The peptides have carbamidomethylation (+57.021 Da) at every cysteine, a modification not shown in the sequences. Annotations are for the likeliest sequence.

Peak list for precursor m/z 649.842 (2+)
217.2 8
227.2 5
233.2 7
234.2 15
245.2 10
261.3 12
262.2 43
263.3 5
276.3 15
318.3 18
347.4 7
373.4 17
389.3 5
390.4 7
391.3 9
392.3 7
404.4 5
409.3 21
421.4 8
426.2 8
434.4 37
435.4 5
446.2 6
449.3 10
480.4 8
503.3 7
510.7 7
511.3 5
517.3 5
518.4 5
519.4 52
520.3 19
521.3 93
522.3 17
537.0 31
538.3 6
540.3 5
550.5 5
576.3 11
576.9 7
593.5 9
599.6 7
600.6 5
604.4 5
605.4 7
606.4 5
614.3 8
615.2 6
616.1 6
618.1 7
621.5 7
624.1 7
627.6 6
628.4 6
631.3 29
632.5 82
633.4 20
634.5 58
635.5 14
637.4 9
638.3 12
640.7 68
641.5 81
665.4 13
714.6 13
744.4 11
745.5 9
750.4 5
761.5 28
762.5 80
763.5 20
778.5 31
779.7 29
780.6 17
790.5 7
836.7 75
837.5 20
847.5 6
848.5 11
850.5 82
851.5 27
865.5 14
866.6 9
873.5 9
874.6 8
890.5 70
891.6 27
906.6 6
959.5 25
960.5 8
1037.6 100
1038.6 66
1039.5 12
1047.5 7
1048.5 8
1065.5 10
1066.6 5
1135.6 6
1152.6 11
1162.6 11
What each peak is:
347.4 → y3 +LSK
434.4 → y4 +S
521.3 → y5 +S
261.3 → y5(2+)
634.5 → y6 +I
762.5 → y7 +Q
890.5 → y8 +Q
1037.6 → y9 +F
519.4 → y9(2+)
262.2 → b2 +FN
409.3 → b3 +F
665.4 → b5 +QQ
778.5 → b6 +I
865.5 → b7 +S
1065.5 → b9 +SL
1152.6 → b10 +S
217.2 → y2-NH3
503.3 → y5-H2O
873.5 → y8-NH3
245.2 → b2-NH3
391.3 → b3-H2O
761.5 → b6-NH3
847.5 → b7-H2O
848.5 → b7-NH3
1047.5 → b9-H2O
1048.5 → b9-NH3
1135.6 → b10-NH3
637.4 → a5
750.4 → a6
234.2 → y2 or a2
640.7 → precursor-H2O(2+)
435.4 → y4 isotope
522.3 → y5 isotope
635.5 → y6 isotope
763.5 → y7 isotope
866.6 → b7 isotope
891.6 → y8 isotope
1038.6 → y9 isotope
1066.6 → b9 isotope
Top hit: FNFQQISSLSK (near certain)
PTMs: none
Molecular formula: C59H91N15O18
Share of listed intensity explained: 53%
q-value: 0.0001
Neutral mass: 1297.669 Da

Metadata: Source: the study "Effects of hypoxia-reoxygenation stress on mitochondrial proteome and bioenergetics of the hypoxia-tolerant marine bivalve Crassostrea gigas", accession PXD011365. Biological source: Magallana gigas. Proteolysis: trypsin. MS2 resolution: low (0.5 m/z tolerance).